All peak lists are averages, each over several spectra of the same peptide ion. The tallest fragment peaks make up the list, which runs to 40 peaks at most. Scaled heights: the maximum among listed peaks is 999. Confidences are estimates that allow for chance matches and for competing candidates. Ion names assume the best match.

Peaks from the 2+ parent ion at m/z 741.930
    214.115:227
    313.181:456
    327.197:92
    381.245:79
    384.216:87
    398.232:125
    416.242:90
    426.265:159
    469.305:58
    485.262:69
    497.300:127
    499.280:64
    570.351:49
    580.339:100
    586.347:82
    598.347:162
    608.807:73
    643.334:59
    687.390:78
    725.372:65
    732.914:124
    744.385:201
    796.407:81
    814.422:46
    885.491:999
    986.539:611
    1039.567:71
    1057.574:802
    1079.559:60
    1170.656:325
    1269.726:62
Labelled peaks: 214.115 = b2, 313.181 = b3, 327.197 = internal NVI, 398.232 = y4-H2O, 416.242 = y4, 426.265 = b4, 469.305 = a5, 485.262 = y10-NH3(2+), 497.300 = b5, 570.351 = a6, 580.339 = b6-H2O, 586.347 = y6, 598.347 = b6, 687.390 = y7, 732.914 = p-H2O(2+), 885.491 = y9, 986.539 = y10, 1039.567 = y11-H2O, 1057.574 = y11, 1170.656 = y12, 1269.726 = y13
Peptide candidates:
1. VNVIATPTTGITAPK: 0.99
Formula: C66H115N17O21 | Monoisotopic mass: 1481.8453 Da | Share of listed intensity explained: 86% | Cleavages seen: 8 of 14 | Stretches of unproven order: V1-N2, P7-T8, G10-I11, T12-K15

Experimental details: Material from Zea mays was analysed. The experiment used CID for fragmentation.